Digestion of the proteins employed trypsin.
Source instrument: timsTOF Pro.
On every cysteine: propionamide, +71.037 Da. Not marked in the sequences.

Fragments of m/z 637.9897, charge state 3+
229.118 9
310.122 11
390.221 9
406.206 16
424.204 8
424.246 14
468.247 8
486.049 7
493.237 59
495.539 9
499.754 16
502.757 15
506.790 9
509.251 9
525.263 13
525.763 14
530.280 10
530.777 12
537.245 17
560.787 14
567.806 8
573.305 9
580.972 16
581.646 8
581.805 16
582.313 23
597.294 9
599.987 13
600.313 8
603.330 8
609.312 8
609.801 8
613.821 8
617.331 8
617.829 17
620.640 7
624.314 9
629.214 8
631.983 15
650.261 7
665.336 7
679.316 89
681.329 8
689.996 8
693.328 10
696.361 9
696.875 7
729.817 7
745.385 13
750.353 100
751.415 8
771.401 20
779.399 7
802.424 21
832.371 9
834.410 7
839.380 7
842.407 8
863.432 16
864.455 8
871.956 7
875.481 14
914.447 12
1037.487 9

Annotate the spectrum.
406.206 (y4), 493.237 (y5), 679.316 (y6), 750.353 (y7), 863.432 (y8), 1037.487 (y9), 624.314 (y11++), 745.385 (y13++), 537.245 (b5), 665.336 (b6), 875.481 (b8), 525.263 (b9++), 581.805 (b10++), 617.331 (b11++), 509.251 (a5), 631.983 (parent-H2O+++), 525.763 (b9++ isotope)

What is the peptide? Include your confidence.
  DGHLNKPICIAWSSSGR: 99%

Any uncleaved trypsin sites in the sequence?
No, none.

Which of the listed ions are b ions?
b5, b6, b8, b9, b10 and b11.

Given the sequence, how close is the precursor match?
We calculate m/z 637.9880, so the error is +2.7 ppm.

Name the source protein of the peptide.
Deubiquitinating protein VCPIP1 (VCPIP1, Q96JH7), residues 336 to 352.